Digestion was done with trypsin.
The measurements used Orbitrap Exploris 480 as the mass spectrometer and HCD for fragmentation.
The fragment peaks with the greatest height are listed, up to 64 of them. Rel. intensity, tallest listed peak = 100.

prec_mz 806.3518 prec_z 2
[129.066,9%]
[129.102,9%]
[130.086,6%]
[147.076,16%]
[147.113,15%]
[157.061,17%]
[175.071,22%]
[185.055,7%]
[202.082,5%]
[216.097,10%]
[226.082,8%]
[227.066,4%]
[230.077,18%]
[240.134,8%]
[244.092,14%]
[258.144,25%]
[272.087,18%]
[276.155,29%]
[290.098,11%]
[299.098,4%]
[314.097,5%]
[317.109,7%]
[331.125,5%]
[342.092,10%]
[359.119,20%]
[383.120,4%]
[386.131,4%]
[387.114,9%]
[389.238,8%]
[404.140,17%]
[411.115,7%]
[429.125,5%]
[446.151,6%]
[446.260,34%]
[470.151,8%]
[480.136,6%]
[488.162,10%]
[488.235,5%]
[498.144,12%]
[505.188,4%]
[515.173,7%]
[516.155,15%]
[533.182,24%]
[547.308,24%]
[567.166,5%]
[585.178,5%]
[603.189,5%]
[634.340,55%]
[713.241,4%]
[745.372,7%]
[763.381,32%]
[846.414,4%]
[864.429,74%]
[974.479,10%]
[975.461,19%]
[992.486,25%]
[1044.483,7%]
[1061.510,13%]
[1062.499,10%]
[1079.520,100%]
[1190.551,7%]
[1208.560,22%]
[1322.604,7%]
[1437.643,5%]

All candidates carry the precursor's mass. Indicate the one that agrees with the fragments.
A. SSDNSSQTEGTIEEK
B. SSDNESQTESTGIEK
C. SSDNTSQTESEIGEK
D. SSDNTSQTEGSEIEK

SSDNESQTESTGIEK, labeled B.

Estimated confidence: 99%
Ions assigned: 1079.520 (y10+) | 864.429 (y8+) | 634.340 (y6+) | 446.260 (y4+) | 763.381 (y7+) | 276.155 (y2+) | 258.144 (y2-H2O+) | 992.486 (y9+) | 533.182 (b5+) | 547.308 (y5+) | 1208.560 (y11+) | 175.071 (b2+) | 359.119 (int DNE) | 975.461 (y9-NH3+) | 230.077 (int DN) | 272.087 (b3-H2O+) | 157.061 (b2-H2O+) | 404.140 (b4+) | 147.076 (a2+) | 147.113 (y1+) | 516.155 (b5-NH3+) | 244.092 (int NE) | 1061.510 (y10-H2O+) | 290.098 (b3+) | 1062.499 (y10-NH3+) | 216.097 (int SQ) | 974.479 (y9-H2O+) | 387.114 (b4-NH3+) | 129.102 (y1-H2O+) | 389.238 (y3+) | 226.082 (int NE-H2O) | 1190.551 (y11-H2O+) | 1322.604 (y12+) | 745.372 (y7-H2O+) | 317.109 (int SDN) | 515.173 (b5-H2O+) | 446.151 (int SDNE) | 130.086 (y1-NH3+) | 202.082 (int DN-CO) | 603.189 (b6-NH3+) | 331.125 (int NES) | 1437.643 (y13+) | 488.235 (y9-NH3++) | 299.098 (int SDN-H2O) | 386.131 (b4-H2O+) | 846.414 (y8-H2O+) | 505.188 (a5+)